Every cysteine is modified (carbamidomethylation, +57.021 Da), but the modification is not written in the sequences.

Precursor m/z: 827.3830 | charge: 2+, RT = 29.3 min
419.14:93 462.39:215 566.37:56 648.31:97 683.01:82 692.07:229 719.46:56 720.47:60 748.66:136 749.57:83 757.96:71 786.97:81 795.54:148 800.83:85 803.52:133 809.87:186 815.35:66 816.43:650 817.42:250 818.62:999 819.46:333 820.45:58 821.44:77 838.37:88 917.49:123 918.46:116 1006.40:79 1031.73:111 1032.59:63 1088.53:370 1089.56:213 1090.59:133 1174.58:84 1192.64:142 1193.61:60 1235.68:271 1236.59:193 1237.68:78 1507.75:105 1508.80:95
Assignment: ASIM[Oxidation]FGNTPAGEWEK, almost certain, 99%
Modified residues: oxidation on M4; Monoisotopic mass: 1652.7505 Da; Error: +0.6 ppm; Matched intensity: 75%; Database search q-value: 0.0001; Precursor neutral mass: 1652.751 Da; Stretches of unproven order: A1-S2, P9-A10, G11-E12, W13-E14
Peaks accounted for:
419.14 93 b4
462.39 215 y3
566.37 56 b5
648.31 97 y5
683.01 82 y12-18^2+
692.07 229 y12^2+
719.46 56 ?
720.47 60 b7-17
748.66 136 y13^2+
749.57 83 ?
757.96 71 ?
786.97 81 ?
795.54 148 ?
800.83 85 ?
803.52 133 ?
809.87 186 ?
815.35 66 ?
816.43 650 y7
817.42 250 y7 isotope
818.62 999 precursor-18^2+
819.46 333 ?
820.45 58 ?
821.44 77 b8-17
838.37 88 b8
917.49 123 y8
918.46 116 ?
1006.40 79 b10
1031.73 111 y9
1032.59 63 y9 isotope
1088.53 370 y10
1089.56 213 y10 isotope
1090.59 133 ?
1174.58 84 b12-18
1192.64 142 b12
1193.61 60 b12 isotope
1235.68 271 y11
1236.59 193 y11 isotope
1237.68 78 ?
1507.75 105 b14
1508.80 95 b14 isotope

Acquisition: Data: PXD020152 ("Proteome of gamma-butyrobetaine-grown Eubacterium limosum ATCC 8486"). The sample under study is from Eubacterium limosum. The sample: strain: ATCC 8486; genome: CP019962.1; material: cells; treatment: gamma-butyrobetaine as growth substrate; dose: 50 mM; medium: defined anaerobic low salt medium. Proteolytic enzyme: trypsin. The instrument was Orbitrap Fusion. The fragment scans are low resolution (about ±0.5 m/z).